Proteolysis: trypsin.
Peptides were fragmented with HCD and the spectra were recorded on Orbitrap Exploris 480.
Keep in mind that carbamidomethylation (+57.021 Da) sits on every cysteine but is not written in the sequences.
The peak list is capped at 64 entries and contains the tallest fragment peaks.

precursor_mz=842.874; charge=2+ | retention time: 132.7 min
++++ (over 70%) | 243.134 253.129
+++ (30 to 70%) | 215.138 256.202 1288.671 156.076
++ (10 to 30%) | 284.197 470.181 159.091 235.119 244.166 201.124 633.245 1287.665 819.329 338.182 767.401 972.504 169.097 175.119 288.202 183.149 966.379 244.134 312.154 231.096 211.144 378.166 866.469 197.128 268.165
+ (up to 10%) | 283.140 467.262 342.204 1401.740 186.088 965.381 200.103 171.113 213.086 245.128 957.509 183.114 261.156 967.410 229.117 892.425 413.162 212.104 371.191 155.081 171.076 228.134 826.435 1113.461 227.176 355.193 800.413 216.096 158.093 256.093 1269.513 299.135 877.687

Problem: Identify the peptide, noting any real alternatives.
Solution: IEVTEFFWYGCPH - 0.99

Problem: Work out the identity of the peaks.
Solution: 156.076 y1, 159.091 imm. W, 215.138 a2, 235.119 y2-H2O, 243.134 b2, 253.129 y2, 342.204 b3, 378.166 internal TEF, 413.162 y3, 470.181 y4, 633.245 y5, 819.329 y6, 1113.461 y8

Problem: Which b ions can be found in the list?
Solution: b2 and b3.

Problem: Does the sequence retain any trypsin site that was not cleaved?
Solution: Zero.